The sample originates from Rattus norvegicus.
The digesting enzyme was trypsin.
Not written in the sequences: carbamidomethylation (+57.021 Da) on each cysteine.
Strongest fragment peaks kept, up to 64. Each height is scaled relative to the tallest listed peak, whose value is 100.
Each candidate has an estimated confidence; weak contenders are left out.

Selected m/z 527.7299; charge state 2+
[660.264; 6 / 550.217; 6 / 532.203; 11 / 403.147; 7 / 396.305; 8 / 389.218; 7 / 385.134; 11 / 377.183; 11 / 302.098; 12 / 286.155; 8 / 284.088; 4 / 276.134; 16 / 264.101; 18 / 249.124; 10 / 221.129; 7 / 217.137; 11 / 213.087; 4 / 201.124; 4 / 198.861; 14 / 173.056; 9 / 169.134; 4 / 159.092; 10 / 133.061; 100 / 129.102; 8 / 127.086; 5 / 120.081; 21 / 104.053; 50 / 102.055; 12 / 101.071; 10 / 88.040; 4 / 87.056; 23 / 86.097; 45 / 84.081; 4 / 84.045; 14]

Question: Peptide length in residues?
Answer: A total of 9 residues.

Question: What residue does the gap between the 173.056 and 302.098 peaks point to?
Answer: A difference of 129.042 is observed; it matches glutamate (E), residue mass 129.043.

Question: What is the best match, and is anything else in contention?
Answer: DGETFQLMN, probability 0.99

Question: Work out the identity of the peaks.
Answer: y1 133.06; y2 264.10; y3 377.18; b2 173.06; b3 302.10; b4 403.15; b5 550.22; b3-H2O 284.09; b4-H2O 385.13; b5-H2O 532.20; b6-H2O 660.26; a1 88.04; TF-CO internal 221.13; TF internal 249.12; FQ internal 276.13; FQL internal 389.22; imm. E-H2O 84.05; imm. L/I 86.10; imm. N 87.06; imm. Q 101.07; imm. E 102.06; imm. M 104.05; imm. F 120.08